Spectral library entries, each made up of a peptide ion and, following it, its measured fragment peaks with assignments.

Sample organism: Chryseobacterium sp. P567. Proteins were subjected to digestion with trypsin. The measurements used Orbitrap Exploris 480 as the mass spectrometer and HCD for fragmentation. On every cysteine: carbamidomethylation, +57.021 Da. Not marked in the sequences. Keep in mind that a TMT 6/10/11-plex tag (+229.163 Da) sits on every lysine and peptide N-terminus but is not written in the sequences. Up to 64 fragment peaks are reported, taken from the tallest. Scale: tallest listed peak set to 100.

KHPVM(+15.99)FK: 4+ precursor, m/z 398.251
110.071	15	imm. H
120.081	7	imm. F
169.133	19	PV-CO internal
175.119	1	?
197.128	2	PV internal
202.078	23	?
203.118	1	?
230.170	16	tag ion
232.836	9	?
242.167	4	b2^3+
247.197	1	?
248.181	2	?
273.213	2	?
274.519	1	b3^3+
279.720	1	?
280.220	9	?
294.218	15	b1^2+
297.875	3	?
298.209	44	?
303.694	6	y3-CH4SO^2+
307.541	2	b4^3+
335.220	1	?
335.694	1	y3^2+
340.752	3	?
344.164	2	PVM(+15.99) internal
348.248	4	?
348.730	1	?
348.750	60	?
353.229	2	?
354.749	1	?
356.553	1	b5^3+
362.246	8	?
362.747	100	b2^2+
373.235	1	?
373.736	2	?
374.911	2	?
376.276	22	y1
382.251	3	precursor-CH4SO^4+
389.279	2	?
401.755	2	?
411.273	4	b3^2+
415.780	2	?
416.280	2	?
429.776	1	?
446.811	11	?
456.958	1	?
460.808	10	b4^2+
502.327	2	?
505.333	1	y2-H2O
522.340	1	?
523.344	21	y2
533.328	4	?
538.366	2	?
539.369	3	?
559.434	1	a1
567.362	2	?
579.358	2	?
587.428	7	b1
605.375	1	?
606.381	26	y3-CH4SO
634.376	1	?
670.378	7	y3
705.451	3	y4-CH4SO
724.491	2	b2
Confidence: 98%

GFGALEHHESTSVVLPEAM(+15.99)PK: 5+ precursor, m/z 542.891
110.071	23	imm. H
120.081	15	imm. F
136.076	9	?
138.055	7	?
199.108	11	PE-CO internal
202.078	30	?
211.144	4	LP internal
227.103	25	PE internal
230.170	21	tag ion
237.168	15	y2^2+
248.180	4	?
278.686	4	?
298.140	19	PEA internal
350.685	5	?
376.276	32	y1
378.672	4	?
427.253	11	y6-CH4SO^2+
429.265	13	?
430.250	18	?
430.287	16	?
445.176	8	PEAM(+15.99) internal
458.282	6	?
459.252	14	y6^2+
471.255	13	b7^2+
473.328	100	y2
474.239	5	?
475.343	4	?
482.901	4	?
488.908	6	?
489.360	5	?
491.282	4	b3
492.261	4	?
515.307	16	?
533.332	5	?
539.785	10	b8^2+
554.280	4	?
562.317	6	b4
584.821	5	?
604.307	21	b9^2+
620.363	5	y3
627.402	4	y4-CH4SO
637.302	7	?
647.821	7	b10^2+
680.337	5	?
680.839	5	?
689.342	6	b11-H2O^2+
689.843	7	b11-H2O^2+ M+1
691.403	4	y4
698.344	4	b11^2+
706.338	4	?
710.846	4	?
723.851	14	?
732.856	32	b12-H2O^2+
741.861	13	b12^2+
750.388	5	?
777.396	7	?
777.900	7	?
782.390	28	b13-H2O^2+
791.392	17	b13^2+
804.444	8	b6
840.929	28	b14^2+
897.470	6	b15^2+
941.503	11	b7
972.520	7	?
Confidence: 99%

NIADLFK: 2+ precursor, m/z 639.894
120.081	5	imm. F
124.630	2	?
124.741	2	?
124.853	2	?
124.964	2	?
155.126	1	?
156.123	1	?
157.133	2	?
173.149	6	?
175.156	6	?
186.152	4	?
188.160	6	?
202.078	12	?
229.167	1	?
230.170	81	tag ion
247.197	4	?
248.180	1	?
273.212	3	?
300.155	2	IAD internal
313.244	2	?
316.218	13	a1
344.213	72	b1
344.256	1	?
345.193	3	?
376.276	43	y1
429.302	25	a2
457.297	36	b2
500.339	3	a3
523.344	33	y2
528.334	22	b3
533.326	1	?
545.362	2	?
546.346	2	?
571.376	3	?
626.334	4	b4-NH3
630.890	7	precursor-H2O^2+
631.382	24	precursor-NH3^2+
636.428	65	y3
642.358	1	?
643.361	100	b4
646.412	1	?
665.367	1	?
668.375	1	?
728.451	4	a5
739.420	1	b5-NH3
751.454	27	y4
756.444	33	b5
822.491	46	y5
832.477	4	?
875.516	5	a6
903.512	22	b6
920.538	2	?
921.522	8	?
935.574	23	y6
945.560	3	?
1032.590	3	?
1049.618	19	?
1102.641	1	?
1103.639	4	?
1104.634	8	?
1106.642	8	?
1120.656	25	?
1121.656	57	?
1123.664	51	?
Confidence: 99%

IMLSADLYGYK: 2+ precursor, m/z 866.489
110.071	2	?
120.081	3	?
136.076	6	imm. Y
173.149	2	?
175.156	6	?
176.160	7	?
188.160	6	?
202.078	13	?
229.167	3	?
230.170	100	tag ion
248.180	2	?
315.259	27	a1
322.188	2	?
343.254	47	b1
359.213	2	?
376.276	32	y1
400.276	4	?
446.300	4	a2
474.295	35	b2
500.341	3	?
505.318	7	?
528.335	4	?
539.339	9	y2
559.383	6	a3
587.378	22	b3
596.361	28	y3
602.370	2	?
603.374	4	?
604.375	6	?
629.382	3	?
634.360	5	?
657.377	10	?
674.411	15	b4
745.449	6	b5
759.424	20	y4
776.444	2	?
781.429	6	?
804.444	6	?
857.478	8	precursor-H2O^2+
860.474	41	b6
872.507	28	y5
923.521	3	?
928.497	6	?
951.512	7	?
973.559	16	b7
987.537	10	y6
1058.572	10	y7
1075.567	5	?
1098.584	3	?
1108.626	2	a8
1136.623	11	b8
1145.604	19	y8
1193.645	8	b9
1204.606	3	?
1227.621	5	?
1258.689	12	y9
1328.701	3	?
1356.690	7	?
1374.692	5	?
1389.723	26	y10
1502.804	9	?
1556.824	4	?
1573.840	19	?
1574.841	51	?
Confidence: 99%